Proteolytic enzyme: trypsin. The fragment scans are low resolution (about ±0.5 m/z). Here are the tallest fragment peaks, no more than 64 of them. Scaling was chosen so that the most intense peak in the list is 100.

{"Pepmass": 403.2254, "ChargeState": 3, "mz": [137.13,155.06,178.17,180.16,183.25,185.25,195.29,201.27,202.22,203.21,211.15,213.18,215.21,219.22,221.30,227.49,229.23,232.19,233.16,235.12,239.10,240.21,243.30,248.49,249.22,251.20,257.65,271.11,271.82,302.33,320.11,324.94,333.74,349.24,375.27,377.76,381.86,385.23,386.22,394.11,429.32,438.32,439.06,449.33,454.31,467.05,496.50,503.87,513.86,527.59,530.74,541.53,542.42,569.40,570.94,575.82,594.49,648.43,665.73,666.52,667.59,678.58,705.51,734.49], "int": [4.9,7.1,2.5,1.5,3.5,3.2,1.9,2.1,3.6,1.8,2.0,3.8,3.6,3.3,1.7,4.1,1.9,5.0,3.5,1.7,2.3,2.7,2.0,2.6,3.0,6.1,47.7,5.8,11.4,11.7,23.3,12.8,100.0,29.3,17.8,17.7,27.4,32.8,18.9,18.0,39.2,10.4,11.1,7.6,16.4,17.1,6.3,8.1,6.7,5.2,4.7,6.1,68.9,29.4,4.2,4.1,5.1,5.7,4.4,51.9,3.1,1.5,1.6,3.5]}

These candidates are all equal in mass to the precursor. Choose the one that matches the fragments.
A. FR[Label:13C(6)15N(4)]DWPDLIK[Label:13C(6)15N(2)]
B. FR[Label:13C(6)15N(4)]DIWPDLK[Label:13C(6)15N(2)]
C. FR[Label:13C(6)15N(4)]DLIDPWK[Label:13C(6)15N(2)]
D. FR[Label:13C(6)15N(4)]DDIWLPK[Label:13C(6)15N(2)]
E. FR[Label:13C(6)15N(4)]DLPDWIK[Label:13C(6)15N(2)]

Candidate E, FR[Label:13C(6)15N(4)]DLPDWIK[Label:13C(6)15N(2)].

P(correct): 0.98
Fragment assignments:
m/z 155.06: y1
m/z 271.82: b4(2+)
m/z 320.11: b5(2+)
m/z 324.94: y5-H2O(2+)
m/z 333.74: y5(2+)
m/z 377.76: b6(2+)
m/z 429.32: b3
m/z 439.06: y7-H2O(2+)
m/z 454.31: y3
m/z 527.59: b8(2+)
m/z 542.42: b4
m/z 569.40: y4
m/z 666.52: y5
m/z 667.59: y5 isotope